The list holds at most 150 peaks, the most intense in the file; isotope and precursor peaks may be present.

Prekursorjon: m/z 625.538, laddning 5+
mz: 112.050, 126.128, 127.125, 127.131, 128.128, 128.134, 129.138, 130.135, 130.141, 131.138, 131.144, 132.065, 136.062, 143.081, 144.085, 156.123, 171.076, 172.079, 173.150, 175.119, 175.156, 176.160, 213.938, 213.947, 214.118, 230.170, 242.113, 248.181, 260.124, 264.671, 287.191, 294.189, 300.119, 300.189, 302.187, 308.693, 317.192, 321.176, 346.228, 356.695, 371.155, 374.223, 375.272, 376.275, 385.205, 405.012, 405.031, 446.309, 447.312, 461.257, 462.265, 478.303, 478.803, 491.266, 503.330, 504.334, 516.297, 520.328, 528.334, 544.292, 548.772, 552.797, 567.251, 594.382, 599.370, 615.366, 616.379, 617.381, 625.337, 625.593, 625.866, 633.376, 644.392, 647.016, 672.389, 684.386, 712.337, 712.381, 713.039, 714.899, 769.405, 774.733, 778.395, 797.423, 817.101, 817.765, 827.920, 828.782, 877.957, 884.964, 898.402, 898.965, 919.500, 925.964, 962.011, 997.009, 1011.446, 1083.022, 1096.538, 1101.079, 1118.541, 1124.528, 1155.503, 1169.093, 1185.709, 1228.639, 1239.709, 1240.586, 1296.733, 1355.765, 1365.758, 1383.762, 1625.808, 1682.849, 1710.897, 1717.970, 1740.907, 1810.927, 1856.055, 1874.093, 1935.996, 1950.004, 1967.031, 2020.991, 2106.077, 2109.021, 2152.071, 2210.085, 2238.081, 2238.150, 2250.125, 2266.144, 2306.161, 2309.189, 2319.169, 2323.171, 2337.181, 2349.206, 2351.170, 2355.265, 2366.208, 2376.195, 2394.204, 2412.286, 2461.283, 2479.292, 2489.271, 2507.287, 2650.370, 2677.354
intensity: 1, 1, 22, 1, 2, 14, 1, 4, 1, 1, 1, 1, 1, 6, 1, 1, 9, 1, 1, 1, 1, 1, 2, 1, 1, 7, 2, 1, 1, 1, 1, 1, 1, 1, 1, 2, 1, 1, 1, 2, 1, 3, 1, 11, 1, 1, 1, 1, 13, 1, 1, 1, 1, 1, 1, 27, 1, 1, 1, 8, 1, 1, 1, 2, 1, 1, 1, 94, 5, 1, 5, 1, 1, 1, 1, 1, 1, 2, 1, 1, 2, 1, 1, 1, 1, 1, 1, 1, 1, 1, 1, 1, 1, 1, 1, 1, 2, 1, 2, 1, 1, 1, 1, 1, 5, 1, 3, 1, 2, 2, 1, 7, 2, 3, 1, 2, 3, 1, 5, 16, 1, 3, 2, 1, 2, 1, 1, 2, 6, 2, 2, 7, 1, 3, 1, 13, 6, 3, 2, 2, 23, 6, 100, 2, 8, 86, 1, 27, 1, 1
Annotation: y1 +K(tmt) (376.275), y2 +A (447.312), y3 +G (504.334), y4 +P(ox) (617.381), y16 (1740.907), y20 (2355.265), y21 +G (2412.286), b1 +(tmt)-G (287.191), b2 +S (374.223), b4 +P(ox)G (544.292), b6 +PA (712.381), b7 +G (769.405), b9 +P(ox)K(tmt) (1239.709), b10 +G (1296.733), b11 +S (1383.762), b16 (1810.927), b17 +R (1967.031), b19+++ +P(ox)G (713.039), b20 +E (2266.144), b21 +A (2337.181), b21++ (1169.093), b22 +G (2394.204), b23 +L (2507.287), b25 +P(ox)G (2677.354), y4-H2O (599.370), b11-H2O (1365.758), b17-NH3 (1950.004), b21-H2O (2319.169), b22-H2O (2376.195), b23-H2O (2489.271), a2 (346.228), a4 (516.297), a6 (684.386), a11 (1355.765), a20 (2238.150), a21 (2309.189), a22 (2366.208), a23 (2479.292), int P(ox)G-CO (143.081), int P(ox)G (171.076), int AGP(ox) (242.113), int P(ox)GE (300.119), int P(ox)GEA (371.155), int GP(ox)K(tmt) (528.334), int P(ox)K(tmt)GS (615.366), tag ion (230.170), reporter ion (126.128), reporter ion (127.125), reporter ion (127.131), reporter ion (128.128), reporter ion (128.134), reporter ion (129.138), reporter ion (130.135), reporter ion (130.141), reporter ion (131.138), reporter ion (131.144), int P(ox)G-CO isotope (144.085), int P(ox)G isotope (172.079)
Leading candidate: (tmt)-GSP(ox)GPAGP(ox)K(tmt)GSP(ox)GEAGRP(ox)GEAGLP(ox)GAK(tmt)
Est. probability: 75%
Lower-ranked matches: none close

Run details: The material is from Homo sapiens. The sample: material: esophageal biopsy; multiplexed: Barrett's esophagus, paired adjacent normal and non-Barrett's control biopsies. Digest: trypsin. The instrument in this experiment was Q Exactive HF-X. Processing: isotope clusters collapsed and converted to charge 1; other peaks left as measured.